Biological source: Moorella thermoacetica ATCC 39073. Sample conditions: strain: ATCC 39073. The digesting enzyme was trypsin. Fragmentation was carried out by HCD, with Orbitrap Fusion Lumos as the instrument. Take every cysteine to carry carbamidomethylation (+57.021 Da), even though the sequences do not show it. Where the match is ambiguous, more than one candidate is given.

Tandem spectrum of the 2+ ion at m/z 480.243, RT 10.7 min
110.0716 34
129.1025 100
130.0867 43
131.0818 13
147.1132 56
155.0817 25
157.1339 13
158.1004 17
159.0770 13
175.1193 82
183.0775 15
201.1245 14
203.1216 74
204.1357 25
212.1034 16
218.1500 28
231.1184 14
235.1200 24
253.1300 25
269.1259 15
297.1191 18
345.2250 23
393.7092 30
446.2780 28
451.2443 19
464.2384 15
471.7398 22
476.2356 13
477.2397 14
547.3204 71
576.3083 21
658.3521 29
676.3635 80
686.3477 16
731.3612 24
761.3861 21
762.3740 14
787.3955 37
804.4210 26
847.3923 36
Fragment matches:
y1	147.1132
y2	218.1500
y4	476.2356
y1-H2O	129.1025
y1-NH3	130.0867
y2-NH3	201.1245
y7-NH3	686.3477
b2-NH3	183.0775
b4-NH3	297.1191
Suggested sequence: QAGGAVEEAK
How sure: probable, 90%
Mods: none
Elemental formula: C39H66N12O16
Calculated mass: 958.4720 Da
Bond coverage: 3 of 9
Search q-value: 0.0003
Measured neutral mass: 958.471 Da
Stretches of unproven order: Q1-V6